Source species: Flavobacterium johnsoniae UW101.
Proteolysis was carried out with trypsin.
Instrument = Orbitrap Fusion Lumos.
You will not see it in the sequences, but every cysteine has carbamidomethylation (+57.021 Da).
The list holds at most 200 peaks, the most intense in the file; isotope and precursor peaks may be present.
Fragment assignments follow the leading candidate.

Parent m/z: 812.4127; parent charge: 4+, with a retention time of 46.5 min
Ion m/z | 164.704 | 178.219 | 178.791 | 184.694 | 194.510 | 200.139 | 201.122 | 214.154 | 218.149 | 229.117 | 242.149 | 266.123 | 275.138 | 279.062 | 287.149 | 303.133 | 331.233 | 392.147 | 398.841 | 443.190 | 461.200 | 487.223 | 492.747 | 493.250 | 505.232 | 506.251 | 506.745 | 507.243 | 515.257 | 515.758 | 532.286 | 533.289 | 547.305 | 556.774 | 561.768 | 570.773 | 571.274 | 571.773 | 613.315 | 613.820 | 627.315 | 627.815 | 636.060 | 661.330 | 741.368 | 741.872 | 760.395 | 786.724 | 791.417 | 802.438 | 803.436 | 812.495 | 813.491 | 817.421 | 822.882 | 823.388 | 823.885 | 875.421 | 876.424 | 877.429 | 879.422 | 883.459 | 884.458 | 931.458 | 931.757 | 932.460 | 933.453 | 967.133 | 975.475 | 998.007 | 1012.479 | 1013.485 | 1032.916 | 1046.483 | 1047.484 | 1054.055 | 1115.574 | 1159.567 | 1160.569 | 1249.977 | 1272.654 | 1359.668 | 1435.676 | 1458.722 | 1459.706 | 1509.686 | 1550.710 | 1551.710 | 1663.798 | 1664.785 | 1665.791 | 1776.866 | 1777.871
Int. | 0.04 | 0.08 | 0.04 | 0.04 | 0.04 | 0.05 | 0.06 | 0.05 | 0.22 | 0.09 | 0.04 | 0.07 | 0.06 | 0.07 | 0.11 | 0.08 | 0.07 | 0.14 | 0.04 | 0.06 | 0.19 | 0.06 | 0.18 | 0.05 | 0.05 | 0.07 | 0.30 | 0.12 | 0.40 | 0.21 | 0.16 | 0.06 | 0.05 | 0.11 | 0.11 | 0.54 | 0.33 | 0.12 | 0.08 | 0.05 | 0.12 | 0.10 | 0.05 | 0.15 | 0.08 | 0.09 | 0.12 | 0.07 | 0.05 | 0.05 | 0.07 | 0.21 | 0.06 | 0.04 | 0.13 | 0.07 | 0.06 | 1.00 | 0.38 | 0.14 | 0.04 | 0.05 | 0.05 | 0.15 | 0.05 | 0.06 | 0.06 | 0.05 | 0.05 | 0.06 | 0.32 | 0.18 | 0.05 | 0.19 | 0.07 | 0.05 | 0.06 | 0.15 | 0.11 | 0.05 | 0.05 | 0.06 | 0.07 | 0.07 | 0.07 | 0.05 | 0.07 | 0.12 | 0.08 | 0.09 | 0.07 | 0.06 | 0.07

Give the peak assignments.
218.15 y2, 331.23 y3, 547.31 y5, 883.46 y15(2+), 1054.06 y18(2+), 532.29 b4, 661.33 b5, 760.40 b6, 875.42 b7, 1012.48 b8, 506.75 b8(2+), 570.77 b9(2+), 627.32 b10(2+), 741.37 b12(2+), 822.88 b13(2+), 879.42 b14(2+), 200.14 y2-H2O, 201.12 y2-NH3, 287.15 b2-NH3, 515.26 b4-NH3, 561.77 b9-H2O(2+), 214.15 QI-CO internal, 229.12 LD internal, 242.15 QI internal, 266.12 HQ internal, 279.06 DM(diox) internal, 392.15 LDM(diox) internal, 461.20 PFTD internal, 487.22 DNTR internal, 505.23 ILDM(diox) internal, 507.24 b8(2+) M+1, 533.29 b4 M+1, 571.27 b9(2+) M+1, 571.77 b9(2+) M+2, 627.82 b10(2+) M+1, 741.87 b12(2+) M+1, 823.39 b13(2+) M+1, 823.89 b13(2+) M+2, 876.42 b7 M+1, 877.43 b7 M+2, 1013.49 b8 M+1

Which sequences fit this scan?
FRLDEVDHQILDM(diox)LIDNTRVPFTDIAK
Conf.: probable
Runners-up: none close

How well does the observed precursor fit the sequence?
From the calculated m/z, 812.4170, an error of -5.3 ppm follows.